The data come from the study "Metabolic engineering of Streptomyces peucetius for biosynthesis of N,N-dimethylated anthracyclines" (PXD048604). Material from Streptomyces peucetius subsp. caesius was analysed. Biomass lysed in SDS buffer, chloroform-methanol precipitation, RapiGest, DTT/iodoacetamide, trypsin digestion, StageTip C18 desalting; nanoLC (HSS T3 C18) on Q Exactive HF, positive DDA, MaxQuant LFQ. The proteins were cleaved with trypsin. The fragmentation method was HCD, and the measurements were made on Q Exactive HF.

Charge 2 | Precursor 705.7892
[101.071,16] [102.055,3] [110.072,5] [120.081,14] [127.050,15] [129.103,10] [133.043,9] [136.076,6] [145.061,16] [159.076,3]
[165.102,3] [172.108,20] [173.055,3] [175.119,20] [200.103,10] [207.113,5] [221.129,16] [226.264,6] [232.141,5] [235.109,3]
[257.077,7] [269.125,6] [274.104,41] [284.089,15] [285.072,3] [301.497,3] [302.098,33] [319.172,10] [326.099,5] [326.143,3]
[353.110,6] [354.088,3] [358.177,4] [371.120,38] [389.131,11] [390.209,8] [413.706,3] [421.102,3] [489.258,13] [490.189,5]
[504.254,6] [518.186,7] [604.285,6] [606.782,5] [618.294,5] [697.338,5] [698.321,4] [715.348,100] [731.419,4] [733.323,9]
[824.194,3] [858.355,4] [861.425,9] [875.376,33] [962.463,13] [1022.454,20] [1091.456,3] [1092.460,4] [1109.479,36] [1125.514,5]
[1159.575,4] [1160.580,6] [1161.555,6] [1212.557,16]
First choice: [Carbamidomethyl]-DESFC[Carbamidomethyl]PNNASGR (prob. 0.70); alternatively D[Carbamidomethyl]ESFC[Carbamidomethyl]PNNASGR (prob. 0.10); alternatively DE[Carbamidomethyl]SFC[Carbamidomethyl]PNNASGR (prob. 0.05)
Positional isomers that this scan does not fully resolve.
Peak labels for the leading candidate: 715.348 -> y7, 274.104 -> a2, 371.120 -> b3-H2O, 1109.479 -> y10, 875.376 -> y8, 302.098 -> b2, 175.119 -> y1, 1022.454 -> y9, 145.061 -> a1, 284.089 -> b2-H2O, 120.081 -> F immonium, 389.131 -> b3, 319.172 -> y3, 133.043 -> C(cam) immonium, 390.209 -> y4, 518.186 -> b4-H2O, 504.254 -> y5, 207.113 -> internal-SF-CO, 697.338 -> y7-H2O, 232.141 -> y2, 618.294 -> y6, 1092.460 -> y10-NH3, 358.177 -> y7++, 858.355 -> y8-NH3, 698.321 -> y7-NH3, 159.076 -> internal-AS, 102.055 -> E immonium, 235.109 -> internal-SF, 326.143 -> internal-PNN, 1091.456 -> y10-H2O, 173.055 -> b1